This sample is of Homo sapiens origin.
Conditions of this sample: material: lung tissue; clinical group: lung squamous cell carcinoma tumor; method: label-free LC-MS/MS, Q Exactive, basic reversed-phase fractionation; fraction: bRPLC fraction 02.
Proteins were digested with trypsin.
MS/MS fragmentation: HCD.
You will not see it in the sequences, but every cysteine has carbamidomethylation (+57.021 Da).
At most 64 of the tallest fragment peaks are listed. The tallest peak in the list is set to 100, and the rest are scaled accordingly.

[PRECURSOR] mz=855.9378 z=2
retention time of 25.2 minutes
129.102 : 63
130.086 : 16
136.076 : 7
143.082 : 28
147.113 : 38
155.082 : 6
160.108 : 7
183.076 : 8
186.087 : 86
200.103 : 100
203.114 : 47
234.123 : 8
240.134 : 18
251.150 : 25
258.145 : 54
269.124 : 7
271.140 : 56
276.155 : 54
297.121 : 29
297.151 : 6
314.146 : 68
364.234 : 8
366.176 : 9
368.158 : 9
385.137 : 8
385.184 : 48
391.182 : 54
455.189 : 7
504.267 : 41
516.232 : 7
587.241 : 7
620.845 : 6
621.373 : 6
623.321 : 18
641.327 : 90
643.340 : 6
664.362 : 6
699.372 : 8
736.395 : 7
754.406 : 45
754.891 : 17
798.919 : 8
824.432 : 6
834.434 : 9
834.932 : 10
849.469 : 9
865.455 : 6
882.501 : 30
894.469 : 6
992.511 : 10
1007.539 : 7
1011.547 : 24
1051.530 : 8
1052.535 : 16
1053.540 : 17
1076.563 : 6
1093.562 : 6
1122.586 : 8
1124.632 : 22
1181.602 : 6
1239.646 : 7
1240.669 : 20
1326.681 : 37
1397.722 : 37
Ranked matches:
#1 (+43.01)-AAQASDLEKIHLDEK, 0.99
Chemical formula: C72H119N21O27
Theoretical neutral mass: 1709.8584 Da
Matched intensity: 79%
Bond coverage: 13 of 14
Protein: Transaldolase (TALDO1, P37837)
Protein positions: 278-292
Fragment ions: y(1)-H2O = 129.102, y(1)-NH3 = 130.086, y(1) = 147.113, b(2) = 186.087, internal AQ = 200.103, internal IH = 251.150, y(2)-H2O = 258.145, internal AQA = 271.140, y(2) = 276.155, b(3)-NH3 = 297.121, b(3) = 314.146, internal IHL = 364.234, internal HLD = 366.176, b(4)-NH3 = 368.158, b(4) = 385.184, y(3) = 391.182, b(5)-NH3 = 455.189, y(4) = 504.267, b(6) = 587.241, y(5)-H2O = 623.321, y(5) = 641.327, y(12)^2 = 699.372, y(6)-H2O = 736.395, y(6) = 754.406, y(13)-NH3^2 = 754.891, y(14)^2 = 798.919, y(7) = 882.501, y(8) = 1011.547, b(10)-H2O = 1052.535, b(10)-H2O+i = 1053.540, y(9) = 1124.632, y(11) = 1326.681, y(12) = 1397.722